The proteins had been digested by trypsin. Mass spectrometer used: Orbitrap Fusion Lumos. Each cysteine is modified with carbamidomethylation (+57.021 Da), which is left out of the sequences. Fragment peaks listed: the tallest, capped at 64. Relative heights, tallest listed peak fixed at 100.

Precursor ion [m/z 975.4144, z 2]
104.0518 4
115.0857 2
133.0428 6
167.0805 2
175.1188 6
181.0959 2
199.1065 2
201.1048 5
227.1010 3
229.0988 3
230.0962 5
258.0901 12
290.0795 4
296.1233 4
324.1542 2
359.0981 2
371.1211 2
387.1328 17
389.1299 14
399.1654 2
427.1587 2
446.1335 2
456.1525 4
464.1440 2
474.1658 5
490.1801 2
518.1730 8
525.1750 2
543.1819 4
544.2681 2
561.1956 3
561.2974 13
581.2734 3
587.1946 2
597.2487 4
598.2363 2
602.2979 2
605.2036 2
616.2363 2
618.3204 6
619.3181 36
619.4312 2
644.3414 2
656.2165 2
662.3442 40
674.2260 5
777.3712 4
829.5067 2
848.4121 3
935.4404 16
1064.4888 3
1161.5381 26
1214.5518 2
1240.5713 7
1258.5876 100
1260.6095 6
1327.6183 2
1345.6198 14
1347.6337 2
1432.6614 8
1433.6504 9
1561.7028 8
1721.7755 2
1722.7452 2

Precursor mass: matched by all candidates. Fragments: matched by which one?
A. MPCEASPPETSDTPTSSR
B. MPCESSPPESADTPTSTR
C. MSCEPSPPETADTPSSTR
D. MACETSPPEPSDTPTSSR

B fits best.

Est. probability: 99%
Interpreted peaks:
mz,ion
175.1188,y1
561.2974,y5
662.3442,y6
777.3712,y7
848.4121,y8
935.4404,y9
1064.4888,y10
1161.5381,y11
581.2734,y11^2+
1258.5876,y12
1345.6198,y13
1432.6614,y14
1561.7028,y15
229.0988,b2
389.1299,b3
518.1730,b4
605.2036,b5
544.2681,y5-NH3
644.3414,y6-H2O
1240.5713,y12-H2O
1327.6183,y13-H2O
371.1211,b3-H2O
587.1946,b5-H2O
674.2260,b6-H2O
201.1048,a2
490.1801,a4
181.0959,internal-TP-H2O
199.1065,internal-TP
227.1010,internal-PE
230.0962,internal-PC-CO
258.0901,internal-PC
290.0795,internal-CE
324.1542,internal-PPE
387.1328,internal-PCE
464.1440,internal-CESS
474.1658,internal-PCES
561.1956,internal-PCESS
597.2487,internal-PPESAD
104.0518,M immonium
133.0428,C(cam) immonium